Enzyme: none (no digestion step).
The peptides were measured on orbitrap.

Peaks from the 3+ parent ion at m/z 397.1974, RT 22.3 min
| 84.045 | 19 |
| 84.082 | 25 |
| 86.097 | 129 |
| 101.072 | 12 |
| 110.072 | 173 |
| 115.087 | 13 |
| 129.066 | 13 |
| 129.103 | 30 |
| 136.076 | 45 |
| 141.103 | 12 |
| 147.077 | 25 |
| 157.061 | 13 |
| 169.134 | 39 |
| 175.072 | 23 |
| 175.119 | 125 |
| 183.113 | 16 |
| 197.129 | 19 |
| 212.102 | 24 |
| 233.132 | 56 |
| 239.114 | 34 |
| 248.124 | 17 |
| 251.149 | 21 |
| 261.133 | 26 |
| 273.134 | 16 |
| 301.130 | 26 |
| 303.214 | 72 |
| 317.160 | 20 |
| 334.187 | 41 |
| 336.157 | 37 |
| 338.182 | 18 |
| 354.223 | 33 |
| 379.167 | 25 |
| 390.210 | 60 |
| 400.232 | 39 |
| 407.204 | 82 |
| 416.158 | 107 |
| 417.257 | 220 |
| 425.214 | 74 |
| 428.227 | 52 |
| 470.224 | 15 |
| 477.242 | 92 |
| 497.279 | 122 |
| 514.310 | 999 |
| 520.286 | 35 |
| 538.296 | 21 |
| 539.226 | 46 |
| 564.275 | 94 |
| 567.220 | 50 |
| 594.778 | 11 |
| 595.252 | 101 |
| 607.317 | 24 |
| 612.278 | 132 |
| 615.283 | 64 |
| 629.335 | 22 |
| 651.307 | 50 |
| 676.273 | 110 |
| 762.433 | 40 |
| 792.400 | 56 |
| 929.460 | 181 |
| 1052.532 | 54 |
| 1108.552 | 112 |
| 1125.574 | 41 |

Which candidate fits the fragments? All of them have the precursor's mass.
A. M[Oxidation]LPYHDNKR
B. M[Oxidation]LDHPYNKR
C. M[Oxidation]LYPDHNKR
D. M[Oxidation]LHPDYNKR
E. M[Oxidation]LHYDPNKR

E fits best. b and y ions matched: 4 for A, 4 for B, 4 for C, 6 for D and 8 for E.

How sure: 0.99
Peak labels: 84.08 -> imm. K-NH3, 86.10 -> imm. L/I, 110.07 -> imm. H, 136.08 -> imm. Y, 175.12 -> y1, 197.13 -> b2-CH4SO, 212.10 -> int PN, 233.13 -> a2, 251.15 -> int LH, 273.13 -> int HY-CO, 301.13 -> int HY, 303.21 -> y2, 334.19 -> b3-CH4SO, 400.23 -> y3-NH3, 416.16 -> int HYD, 417.26 -> y3, 497.28 -> y4-NH3, 514.31 -> y4, 612.28 -> b5-CH4SO, 629.34 -> y5, 676.27 -> b5, 792.40 -> y6, 929.46 -> y7